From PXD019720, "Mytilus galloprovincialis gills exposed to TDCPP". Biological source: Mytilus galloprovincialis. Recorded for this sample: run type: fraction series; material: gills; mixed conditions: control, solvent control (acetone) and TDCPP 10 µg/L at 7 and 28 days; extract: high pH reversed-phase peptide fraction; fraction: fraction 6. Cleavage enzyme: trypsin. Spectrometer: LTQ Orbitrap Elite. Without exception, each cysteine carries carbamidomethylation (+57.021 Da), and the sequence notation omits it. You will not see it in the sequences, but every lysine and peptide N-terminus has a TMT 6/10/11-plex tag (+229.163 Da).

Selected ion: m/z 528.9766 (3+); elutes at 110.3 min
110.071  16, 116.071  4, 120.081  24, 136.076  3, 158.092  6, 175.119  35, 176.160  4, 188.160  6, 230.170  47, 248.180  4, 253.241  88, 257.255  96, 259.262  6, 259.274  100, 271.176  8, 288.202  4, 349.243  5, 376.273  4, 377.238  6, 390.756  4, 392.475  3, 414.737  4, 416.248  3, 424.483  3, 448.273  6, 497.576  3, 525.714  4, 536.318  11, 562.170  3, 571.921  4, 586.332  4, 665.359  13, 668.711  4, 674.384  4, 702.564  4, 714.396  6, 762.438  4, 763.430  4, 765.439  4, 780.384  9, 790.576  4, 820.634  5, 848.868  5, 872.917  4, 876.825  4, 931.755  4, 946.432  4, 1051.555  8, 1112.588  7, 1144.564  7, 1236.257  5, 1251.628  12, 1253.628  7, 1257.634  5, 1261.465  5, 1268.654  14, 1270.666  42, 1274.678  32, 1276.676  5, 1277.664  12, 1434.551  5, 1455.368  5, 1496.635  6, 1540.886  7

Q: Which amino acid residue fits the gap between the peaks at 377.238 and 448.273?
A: It works out to 71.035, which fits alanine (A) (residue mass 71.037).

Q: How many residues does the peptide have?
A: It has 9 residues.

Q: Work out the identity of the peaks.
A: F immonium at 120.081 | y1-NH3 at 158.092 | y1 at 175.119 | tag ion at 230.170 | y2-NH3 at 271.176 | y2 at 288.202 | a1 at 349.243 | b1 at 377.238 | b2 at 448.273 | y4 at 536.318 | y5 at 665.359 | y6 at 780.384

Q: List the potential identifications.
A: FAKDETFLR, 0.99

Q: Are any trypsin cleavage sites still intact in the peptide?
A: Number missed: 1, directly after K3.

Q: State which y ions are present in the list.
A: y1, y2, y4, y5 and y6.

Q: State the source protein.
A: Alpha-1,4 glucan phosphorylase (MGAL_10B047227, A0A8B6CW94), residues 526 to 534.